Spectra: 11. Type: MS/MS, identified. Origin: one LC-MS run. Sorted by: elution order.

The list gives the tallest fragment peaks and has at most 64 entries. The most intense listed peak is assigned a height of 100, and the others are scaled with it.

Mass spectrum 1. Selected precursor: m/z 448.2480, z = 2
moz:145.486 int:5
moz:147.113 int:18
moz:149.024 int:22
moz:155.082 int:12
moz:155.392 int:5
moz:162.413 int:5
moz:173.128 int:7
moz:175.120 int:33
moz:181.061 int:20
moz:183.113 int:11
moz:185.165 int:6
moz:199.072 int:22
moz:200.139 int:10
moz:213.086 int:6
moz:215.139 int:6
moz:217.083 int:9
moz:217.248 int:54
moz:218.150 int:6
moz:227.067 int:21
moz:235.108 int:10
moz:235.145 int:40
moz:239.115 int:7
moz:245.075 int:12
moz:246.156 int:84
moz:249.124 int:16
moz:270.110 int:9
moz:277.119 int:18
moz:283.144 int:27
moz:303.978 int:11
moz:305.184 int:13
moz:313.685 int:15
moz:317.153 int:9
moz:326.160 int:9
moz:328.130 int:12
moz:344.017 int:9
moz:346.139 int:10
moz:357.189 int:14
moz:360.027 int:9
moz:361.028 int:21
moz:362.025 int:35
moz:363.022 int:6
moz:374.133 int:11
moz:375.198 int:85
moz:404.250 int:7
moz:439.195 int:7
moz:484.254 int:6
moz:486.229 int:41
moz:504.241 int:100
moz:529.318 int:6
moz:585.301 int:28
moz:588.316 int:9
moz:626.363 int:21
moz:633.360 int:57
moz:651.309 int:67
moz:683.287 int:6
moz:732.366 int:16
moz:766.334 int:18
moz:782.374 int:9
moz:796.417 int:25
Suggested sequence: VYGTAVGTK, high, 90%
Organism: Bos taurus
Order not shown by the fragments: G3-A5, G7-T8
Ions assigned:
147.113: y1
235.145: a2
305.184: y3
404.250: y4
633.360: y7
796.417: y8

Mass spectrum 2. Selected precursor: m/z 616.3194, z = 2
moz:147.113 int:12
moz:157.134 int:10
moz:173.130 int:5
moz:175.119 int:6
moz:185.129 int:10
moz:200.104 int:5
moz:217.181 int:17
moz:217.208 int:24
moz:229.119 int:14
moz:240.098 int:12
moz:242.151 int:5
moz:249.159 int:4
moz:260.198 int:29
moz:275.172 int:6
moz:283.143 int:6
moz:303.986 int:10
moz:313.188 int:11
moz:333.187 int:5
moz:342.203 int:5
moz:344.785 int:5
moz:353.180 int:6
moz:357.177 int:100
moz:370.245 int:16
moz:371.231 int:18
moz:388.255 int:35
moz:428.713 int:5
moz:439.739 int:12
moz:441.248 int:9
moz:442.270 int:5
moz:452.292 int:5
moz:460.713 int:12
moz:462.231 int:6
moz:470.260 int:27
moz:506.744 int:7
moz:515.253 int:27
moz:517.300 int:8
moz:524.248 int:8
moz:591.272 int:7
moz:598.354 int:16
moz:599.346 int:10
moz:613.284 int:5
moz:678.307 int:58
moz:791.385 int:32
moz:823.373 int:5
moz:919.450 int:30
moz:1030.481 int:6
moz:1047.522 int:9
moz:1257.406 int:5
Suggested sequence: LAQQISEEASR, very high, 99%
Order not shown by the fragments: L1-A2, A9-S10
Ions assigned:
157.134: a2
175.119: y1
185.129: b2
313.188: b3
333.187: y3
441.248: b4
462.231: y4
515.253: y9-H2O++
524.248: y9++
591.272: y5
678.307: y6
791.385: y7
919.450: y8
1030.481: y9-NH3
1047.522: y9

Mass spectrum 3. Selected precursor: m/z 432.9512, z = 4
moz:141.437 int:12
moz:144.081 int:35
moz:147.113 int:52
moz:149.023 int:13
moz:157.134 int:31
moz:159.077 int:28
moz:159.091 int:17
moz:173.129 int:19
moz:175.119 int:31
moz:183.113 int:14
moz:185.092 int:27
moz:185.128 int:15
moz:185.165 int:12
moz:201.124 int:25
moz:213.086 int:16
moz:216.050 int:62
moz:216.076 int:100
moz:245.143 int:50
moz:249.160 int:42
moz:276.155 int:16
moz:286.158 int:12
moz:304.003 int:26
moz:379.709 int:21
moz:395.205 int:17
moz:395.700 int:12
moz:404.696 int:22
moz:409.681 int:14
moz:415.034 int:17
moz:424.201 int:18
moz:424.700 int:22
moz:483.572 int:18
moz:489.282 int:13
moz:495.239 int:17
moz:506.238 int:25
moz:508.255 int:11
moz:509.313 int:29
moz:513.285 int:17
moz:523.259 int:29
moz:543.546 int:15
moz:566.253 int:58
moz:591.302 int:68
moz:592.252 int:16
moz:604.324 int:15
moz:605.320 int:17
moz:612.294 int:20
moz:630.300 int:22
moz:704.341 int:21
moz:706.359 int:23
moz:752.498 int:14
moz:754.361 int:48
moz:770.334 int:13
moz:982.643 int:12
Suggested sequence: DPDAAKPEDWDDRAK, high, 90%
Organism: Bos taurus
Order not shown by the fragments: D1-P2, D3-A5, P7-D9, W10-D11, D12-A14
Ions assigned:
147.113: y1
159.091: immonium W
185.092: a2
201.124: y2-NH3
213.086: b2
245.143: y4++
395.700: y6++
489.282: y4
506.238: y13+++
566.253: y9++
630.300: y10++

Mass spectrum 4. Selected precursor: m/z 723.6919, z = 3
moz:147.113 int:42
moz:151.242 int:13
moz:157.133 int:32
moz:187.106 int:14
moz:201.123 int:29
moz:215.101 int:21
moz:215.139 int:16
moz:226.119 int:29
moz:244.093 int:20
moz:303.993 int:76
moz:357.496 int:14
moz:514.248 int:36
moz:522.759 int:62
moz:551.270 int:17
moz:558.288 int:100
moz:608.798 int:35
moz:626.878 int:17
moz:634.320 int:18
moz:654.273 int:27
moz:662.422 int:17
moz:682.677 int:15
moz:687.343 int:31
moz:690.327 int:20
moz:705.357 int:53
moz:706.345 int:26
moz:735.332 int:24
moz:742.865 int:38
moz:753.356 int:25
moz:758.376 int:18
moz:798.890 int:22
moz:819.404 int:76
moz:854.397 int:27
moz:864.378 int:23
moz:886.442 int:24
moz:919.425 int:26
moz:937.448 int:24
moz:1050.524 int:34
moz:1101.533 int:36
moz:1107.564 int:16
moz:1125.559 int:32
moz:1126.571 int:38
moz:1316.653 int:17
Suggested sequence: ESVNSHVTTLGPQNFPANEK, high, 90%
Order not shown by the fragments: E1-V7, T9-L10, P12-Q13, P16-E19
Ions assigned:
147.113: y1
187.106: int. SV
201.123: int. VT
215.139: int. TL
226.119: int. PQ
244.093: int. NE
514.248: y9-NH3++
522.759: y9++
551.270: y10++
558.288: y5
687.343: y6-H2O
705.357: y6
753.356: b7
819.404: y7
854.397: b8
1050.524: b10-H2O
1101.533: y10
1125.559: b11
1126.571: b11 13C

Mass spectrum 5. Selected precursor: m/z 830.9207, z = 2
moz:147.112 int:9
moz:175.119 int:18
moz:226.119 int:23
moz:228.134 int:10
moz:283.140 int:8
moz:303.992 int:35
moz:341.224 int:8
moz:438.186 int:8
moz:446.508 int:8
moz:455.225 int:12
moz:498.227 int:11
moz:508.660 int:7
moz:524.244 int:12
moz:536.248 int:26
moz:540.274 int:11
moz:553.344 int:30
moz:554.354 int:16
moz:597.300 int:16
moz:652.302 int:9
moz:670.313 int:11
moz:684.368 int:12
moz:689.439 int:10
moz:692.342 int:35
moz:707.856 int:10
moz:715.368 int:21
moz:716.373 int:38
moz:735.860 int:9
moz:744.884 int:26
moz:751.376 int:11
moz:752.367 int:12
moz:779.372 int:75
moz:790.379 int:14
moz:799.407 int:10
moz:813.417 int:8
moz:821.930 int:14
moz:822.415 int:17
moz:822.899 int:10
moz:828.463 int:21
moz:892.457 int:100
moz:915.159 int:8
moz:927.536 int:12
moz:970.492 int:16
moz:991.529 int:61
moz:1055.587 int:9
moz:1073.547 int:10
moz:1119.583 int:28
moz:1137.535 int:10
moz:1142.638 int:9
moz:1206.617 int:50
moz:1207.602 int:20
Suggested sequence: TAGPQSQVLSGVVM[Oxidation]DR, very high, 99%
Organism: Bos taurus
Order not shown by the fragments: T1-A2, P4-Q5, G11-V12, V13-D15
Ions assigned:
175.119: y1
226.119: int. PQ
228.134: int. QV
283.140: int. GPQ
455.225: b5
524.244: b6-H2O
536.248: y4
652.302: b7-H2O
670.313: b7
684.368: y13-CH4SO++
692.342: y6
707.856: y13-NH3++
716.373: y13++
744.884: y14++
751.376: b8-H2O
752.367: b8-NH3
779.372: y7
822.415: prec-NH3++
828.463: y8-CH4SO
892.457: y8
991.529: y9
1055.587: y10-CH4SO
1119.583: y10
1206.617: y11

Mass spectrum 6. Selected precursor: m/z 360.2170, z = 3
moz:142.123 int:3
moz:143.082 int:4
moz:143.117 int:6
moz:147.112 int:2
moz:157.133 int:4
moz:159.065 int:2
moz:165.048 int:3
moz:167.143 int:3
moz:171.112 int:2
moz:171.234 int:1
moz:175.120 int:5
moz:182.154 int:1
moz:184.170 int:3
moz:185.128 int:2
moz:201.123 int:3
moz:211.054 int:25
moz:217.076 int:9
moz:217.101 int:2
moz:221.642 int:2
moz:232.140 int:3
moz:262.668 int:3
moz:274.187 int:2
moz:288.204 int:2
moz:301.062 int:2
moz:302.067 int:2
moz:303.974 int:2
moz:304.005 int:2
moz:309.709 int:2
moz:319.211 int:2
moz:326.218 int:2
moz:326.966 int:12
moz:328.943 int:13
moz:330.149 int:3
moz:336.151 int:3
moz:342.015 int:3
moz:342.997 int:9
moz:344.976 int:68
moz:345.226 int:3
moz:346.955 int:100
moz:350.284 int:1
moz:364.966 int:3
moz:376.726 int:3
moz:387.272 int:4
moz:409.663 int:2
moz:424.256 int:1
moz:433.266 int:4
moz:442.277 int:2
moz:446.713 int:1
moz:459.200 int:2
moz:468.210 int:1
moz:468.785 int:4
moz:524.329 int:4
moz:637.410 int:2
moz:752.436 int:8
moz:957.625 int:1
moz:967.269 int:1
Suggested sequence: AAALDLHLVR, high, 90%
Organism: Bos taurus
Order not shown by the fragments: none
Ions assigned:
143.082: b2
175.120: y1
262.668: y4++
274.187: y2
319.211: y5++
376.726: y6++
387.272: y3
424.256: y7-H2O++
433.266: y7++
468.785: y8++
524.329: y4
637.410: y5
752.436: y6

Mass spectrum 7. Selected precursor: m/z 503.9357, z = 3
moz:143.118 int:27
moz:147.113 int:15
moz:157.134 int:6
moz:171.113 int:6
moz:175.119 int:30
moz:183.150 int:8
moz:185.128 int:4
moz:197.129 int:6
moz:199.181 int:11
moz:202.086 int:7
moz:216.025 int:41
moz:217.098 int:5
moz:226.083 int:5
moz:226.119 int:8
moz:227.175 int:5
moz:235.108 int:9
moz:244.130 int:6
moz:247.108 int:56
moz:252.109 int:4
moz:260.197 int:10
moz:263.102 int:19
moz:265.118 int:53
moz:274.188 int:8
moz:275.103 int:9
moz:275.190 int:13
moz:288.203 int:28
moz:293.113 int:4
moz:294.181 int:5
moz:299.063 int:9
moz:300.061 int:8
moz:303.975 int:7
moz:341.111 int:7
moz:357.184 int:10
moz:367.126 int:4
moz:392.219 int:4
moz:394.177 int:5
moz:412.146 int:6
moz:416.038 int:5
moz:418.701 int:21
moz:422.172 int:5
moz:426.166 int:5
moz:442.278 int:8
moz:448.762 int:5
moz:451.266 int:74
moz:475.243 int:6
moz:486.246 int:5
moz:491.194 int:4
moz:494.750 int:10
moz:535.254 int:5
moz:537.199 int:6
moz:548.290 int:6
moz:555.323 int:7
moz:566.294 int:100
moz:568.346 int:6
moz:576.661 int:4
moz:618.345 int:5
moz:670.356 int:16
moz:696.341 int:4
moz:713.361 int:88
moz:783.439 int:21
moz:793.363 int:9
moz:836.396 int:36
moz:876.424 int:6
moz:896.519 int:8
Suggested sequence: ENDAALIIDGHTLK, high, 90%
Organism: Bos taurus
Order not shown by the fragments: E1-L6, G10-T12
Ions assigned:
147.113: y1
226.083: b2-H2O
260.197: y2
341.111: b3-H2O
392.219: y7++
412.146: b4-H2O
448.762: y8++
555.323: y5
670.356: y6
783.439: y7
896.519: y8
Probably mixed in: EYFDYIR/2 at m/z 503.24, with y1 175.119, y2 288.203, b2 293.113, y3 451.266, y4 566.294, y5 713.361, y6 876.424

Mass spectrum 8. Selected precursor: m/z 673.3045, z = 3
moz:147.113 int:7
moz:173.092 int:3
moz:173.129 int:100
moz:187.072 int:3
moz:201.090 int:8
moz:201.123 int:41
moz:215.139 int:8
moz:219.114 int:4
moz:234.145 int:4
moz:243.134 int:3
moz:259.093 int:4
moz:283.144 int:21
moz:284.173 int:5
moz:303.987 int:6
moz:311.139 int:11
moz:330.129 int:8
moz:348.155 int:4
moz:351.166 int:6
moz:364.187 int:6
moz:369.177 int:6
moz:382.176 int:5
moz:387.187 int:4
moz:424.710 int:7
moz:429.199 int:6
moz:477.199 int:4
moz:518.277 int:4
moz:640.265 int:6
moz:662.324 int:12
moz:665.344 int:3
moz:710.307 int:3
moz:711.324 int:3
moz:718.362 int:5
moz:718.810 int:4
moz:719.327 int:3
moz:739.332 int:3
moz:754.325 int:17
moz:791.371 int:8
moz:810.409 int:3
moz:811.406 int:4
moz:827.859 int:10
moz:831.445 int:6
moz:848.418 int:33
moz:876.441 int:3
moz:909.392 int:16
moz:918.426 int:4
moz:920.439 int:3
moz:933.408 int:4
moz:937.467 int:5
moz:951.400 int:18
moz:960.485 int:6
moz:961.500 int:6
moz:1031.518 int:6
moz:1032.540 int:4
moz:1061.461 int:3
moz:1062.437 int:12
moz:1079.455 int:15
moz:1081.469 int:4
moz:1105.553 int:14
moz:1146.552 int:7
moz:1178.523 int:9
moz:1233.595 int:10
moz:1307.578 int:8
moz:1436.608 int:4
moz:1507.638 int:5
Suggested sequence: TVYFAEEVQC[Carbamidomethyl]EGSSFHK, very high, 99%
Organism: Bos taurus
Order not shown by the fragments: T1-V2, G12-S13, S14-F15
Ions assigned:
147.113: y1
173.129: a2
187.072: int. EG
201.123: b2
219.114: int. FA
259.093: int. EE
283.144: int. YF-CO
284.173: y2
311.139: int. YF
330.129: int. AEE
348.155: int. FAE
364.187: b3
382.176: int. YFA
387.187: y7-H2O++
429.199: int. AEEV
477.199: int. FAEE
518.277: y4
662.324: y6
711.324: b6
718.810: y12++
754.325: y13++
791.371: y7
827.859: y14++
909.392: y15++
951.400: y8
1061.461: y9-H2O
1062.437: y9-NH3
1079.455: y9
1178.523: y10
1307.578: y11
1436.608: y12
1507.638: y13
Probably mixed in: ISDAELEAELEK/2 at m/z 673.84, with y6 718.362, y7 831.445, y8 960.485, y9 1031.518, y10 1146.552

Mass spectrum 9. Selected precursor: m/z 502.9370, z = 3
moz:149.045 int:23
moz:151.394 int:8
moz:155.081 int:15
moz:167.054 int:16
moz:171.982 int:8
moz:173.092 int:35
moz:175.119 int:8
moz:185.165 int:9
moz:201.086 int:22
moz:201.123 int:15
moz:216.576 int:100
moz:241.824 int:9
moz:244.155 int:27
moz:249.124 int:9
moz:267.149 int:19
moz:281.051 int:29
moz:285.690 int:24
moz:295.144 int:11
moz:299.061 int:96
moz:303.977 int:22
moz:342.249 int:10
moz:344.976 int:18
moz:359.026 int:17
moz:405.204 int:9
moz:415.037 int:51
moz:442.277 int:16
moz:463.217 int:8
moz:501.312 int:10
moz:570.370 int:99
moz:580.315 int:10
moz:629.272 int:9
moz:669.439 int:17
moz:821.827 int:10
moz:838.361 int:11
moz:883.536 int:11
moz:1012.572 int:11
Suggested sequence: AEFFEDVVPAVRK, high, 90%
Organism: Bos taurus
Order not shown by the fragments: A1-E2, D6-V7, P9-K13
Ions assigned:
173.092: a2
201.086: b2
285.690: y5++
442.277: y8++
570.370: y5
669.439: y6
838.361: b7
883.536: y8
1012.572: y9

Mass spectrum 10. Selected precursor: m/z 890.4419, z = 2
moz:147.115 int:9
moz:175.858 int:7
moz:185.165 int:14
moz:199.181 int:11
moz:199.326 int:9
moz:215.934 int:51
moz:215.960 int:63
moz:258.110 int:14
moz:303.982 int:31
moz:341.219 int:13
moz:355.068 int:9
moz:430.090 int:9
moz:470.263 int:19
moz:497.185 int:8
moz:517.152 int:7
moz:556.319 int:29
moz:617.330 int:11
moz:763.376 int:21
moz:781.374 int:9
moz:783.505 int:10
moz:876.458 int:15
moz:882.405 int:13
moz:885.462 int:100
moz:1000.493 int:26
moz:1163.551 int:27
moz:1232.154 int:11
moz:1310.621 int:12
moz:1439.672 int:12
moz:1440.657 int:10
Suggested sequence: IVQEFYDPMTPVNAR, high, 90%
Organism: Bos taurus
Order not shown by the fragments: I1-Q3, P8-T10, P11-R15
Ions assigned:
185.165: a2
258.110: int. QE
341.219: b3
470.263: b4
556.319: y5
617.330: b5
763.376: b6-NH3
885.462: y8
1000.493: y9
1163.551: y10
1310.621: y11
1439.672: y12

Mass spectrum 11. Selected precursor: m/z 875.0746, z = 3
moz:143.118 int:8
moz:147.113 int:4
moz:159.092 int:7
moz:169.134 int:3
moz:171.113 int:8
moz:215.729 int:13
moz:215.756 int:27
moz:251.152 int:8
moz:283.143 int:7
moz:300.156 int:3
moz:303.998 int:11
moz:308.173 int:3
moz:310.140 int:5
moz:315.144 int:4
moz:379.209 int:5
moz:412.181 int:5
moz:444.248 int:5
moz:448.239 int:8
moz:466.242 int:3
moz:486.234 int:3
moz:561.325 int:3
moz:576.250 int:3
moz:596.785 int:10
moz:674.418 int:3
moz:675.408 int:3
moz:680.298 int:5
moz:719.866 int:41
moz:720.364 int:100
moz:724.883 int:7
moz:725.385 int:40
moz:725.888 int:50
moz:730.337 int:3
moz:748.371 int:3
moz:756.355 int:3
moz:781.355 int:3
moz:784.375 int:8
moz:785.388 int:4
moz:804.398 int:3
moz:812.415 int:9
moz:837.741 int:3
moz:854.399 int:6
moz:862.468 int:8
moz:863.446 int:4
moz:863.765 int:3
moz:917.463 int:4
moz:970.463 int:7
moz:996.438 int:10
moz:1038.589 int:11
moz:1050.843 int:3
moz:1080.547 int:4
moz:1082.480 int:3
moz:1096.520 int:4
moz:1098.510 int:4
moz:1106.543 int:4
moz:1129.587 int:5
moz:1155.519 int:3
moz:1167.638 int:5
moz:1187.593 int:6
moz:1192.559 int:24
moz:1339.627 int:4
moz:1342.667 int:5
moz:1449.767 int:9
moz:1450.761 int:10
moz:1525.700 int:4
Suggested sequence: GQHYANIWQGEFPVTNTGEDGFR, high, 90%
Organism: Bos taurus
Order not shown by the fragments: G1-I7, P13-V14, T15-N16, G18-D20, G21-R23
Ions assigned:
159.092: immonium W
379.209: y3
596.785: y11++
680.298: y6
781.355: y7
784.375: b7
970.463: b8
996.438: y9
1098.510: b9
1155.519: b10
1192.559: y11
1339.627: y12
1525.700: y14
Probably mixed in: GLEPGQEYSILLTAEK/2 at m/z 874.46, with y1 147.113, b2 171.113, b3 300.156, y4 448.239, y5 561.325, b11 1187.593

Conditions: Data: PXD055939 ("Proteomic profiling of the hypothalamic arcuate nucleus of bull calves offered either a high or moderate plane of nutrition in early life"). Source organism: Bos taurus. Experimental condition: material: hypothalamic arcuate nucleus. The protein sample was treated with trypsin for digestion. The instrument was Q Exactive HF, and the fragmentation method was HCD.